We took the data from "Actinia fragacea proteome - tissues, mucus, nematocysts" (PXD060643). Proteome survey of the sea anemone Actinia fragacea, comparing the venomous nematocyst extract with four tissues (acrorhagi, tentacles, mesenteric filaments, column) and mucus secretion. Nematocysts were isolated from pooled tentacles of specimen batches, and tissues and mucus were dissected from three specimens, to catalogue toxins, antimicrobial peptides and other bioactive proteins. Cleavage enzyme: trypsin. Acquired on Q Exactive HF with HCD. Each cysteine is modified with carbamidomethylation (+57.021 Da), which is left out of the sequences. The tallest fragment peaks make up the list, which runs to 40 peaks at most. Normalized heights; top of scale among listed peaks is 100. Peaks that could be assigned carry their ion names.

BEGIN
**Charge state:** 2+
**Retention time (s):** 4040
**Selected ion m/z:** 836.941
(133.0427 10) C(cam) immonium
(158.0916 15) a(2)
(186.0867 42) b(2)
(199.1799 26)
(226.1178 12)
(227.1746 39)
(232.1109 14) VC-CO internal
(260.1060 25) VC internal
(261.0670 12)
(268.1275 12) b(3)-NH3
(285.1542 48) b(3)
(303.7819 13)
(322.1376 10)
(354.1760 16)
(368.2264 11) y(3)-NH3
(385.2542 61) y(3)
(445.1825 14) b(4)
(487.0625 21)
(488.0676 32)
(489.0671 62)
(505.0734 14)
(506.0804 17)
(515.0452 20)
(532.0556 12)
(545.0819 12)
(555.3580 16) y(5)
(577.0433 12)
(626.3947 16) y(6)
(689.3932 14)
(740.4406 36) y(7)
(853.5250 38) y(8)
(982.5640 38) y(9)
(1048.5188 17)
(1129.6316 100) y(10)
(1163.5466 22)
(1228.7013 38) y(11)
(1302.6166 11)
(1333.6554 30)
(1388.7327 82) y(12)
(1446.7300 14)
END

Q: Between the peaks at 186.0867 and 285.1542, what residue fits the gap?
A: The gap is 99.0675, which matches valine (V), residue mass 99.0684.

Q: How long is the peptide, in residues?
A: 15 residues in total.

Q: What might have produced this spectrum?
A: NAVCVFELNAGIPLR - 99%

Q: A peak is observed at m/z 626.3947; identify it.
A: The annotation at m/z 626.3947 is y(6), which stands for the last 6 residues (AGIPLR), charge 1+.